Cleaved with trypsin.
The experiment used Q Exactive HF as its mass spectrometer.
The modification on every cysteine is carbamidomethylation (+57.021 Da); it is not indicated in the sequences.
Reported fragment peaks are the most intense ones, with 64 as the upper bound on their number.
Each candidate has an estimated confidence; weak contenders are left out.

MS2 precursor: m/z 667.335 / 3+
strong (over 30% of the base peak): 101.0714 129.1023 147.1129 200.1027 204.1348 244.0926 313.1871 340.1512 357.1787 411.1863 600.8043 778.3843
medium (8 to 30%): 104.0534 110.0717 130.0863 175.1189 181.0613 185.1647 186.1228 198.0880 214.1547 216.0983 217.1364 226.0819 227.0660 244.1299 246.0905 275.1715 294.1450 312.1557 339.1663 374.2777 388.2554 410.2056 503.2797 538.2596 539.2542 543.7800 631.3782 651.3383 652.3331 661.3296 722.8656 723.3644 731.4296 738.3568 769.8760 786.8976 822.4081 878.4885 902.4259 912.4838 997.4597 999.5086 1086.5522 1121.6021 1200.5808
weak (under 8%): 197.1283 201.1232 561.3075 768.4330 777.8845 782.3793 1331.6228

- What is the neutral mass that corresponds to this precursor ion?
  Take the m/z, subtract 1.00728, multiply what remains by 3, and you get 1998.983 Da.

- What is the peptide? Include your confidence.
  QDLAQLMNSSGSHKDLAGK (99%)

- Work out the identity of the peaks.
  y1 +K at 147.11; y2 +G at 204.13; y3 +A at 275.17; y4 +L at 388.26; y5 +D at 503.28; y6 +K at 631.38; y7 +H at 768.43; y9 +GS at 912.48; y10 +S at 999.51; y11 +S at 1086.55; y11 2+ at 543.78; y12 +N at 1200.58; y12 2+ at 600.80; y13 +M at 1331.62; y14 2+ +L at 722.87; y15 2+ +Q at 786.90; y16 2+ +A at 822.41; b2 +QD at 244.09; b3 +L at 357.18; y1-H2O at 129.10; y1-NH3 at 130.09; y2-H2O at 186.12; y15-H2O 2+ at 777.88; y15-NH3 2+ at 778.38; b2-H2O at 226.08; b2-NH3 at 227.07; b3-H2O at 339.17; b3-NH3 at 340.15; b4-H2O at 410.21; b4-NH3 at 411.19; b5-H2O at 538.26; b5-NH3 at 539.25; b6-H2O at 651.34; b6-NH3 at 652.33; b7-H2O at 782.38; a1 at 101.07; a2 at 216.10; prec-H2O 3+ at 661.33; internal AQ at 200.10; internal KD at 244.13; internal MN at 246.09; internal LAQ at 313.19; immonium M at 104.05; immonium H at 110.07; y14 2+ isotope at 723.36

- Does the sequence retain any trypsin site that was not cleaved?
  1, after K14.

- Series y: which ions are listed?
  y1, y2, y3, y4, y5, y6, y7, y9, y10, y11, y12, y13, y14, y15 and y16.

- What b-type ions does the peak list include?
  b2 and b3.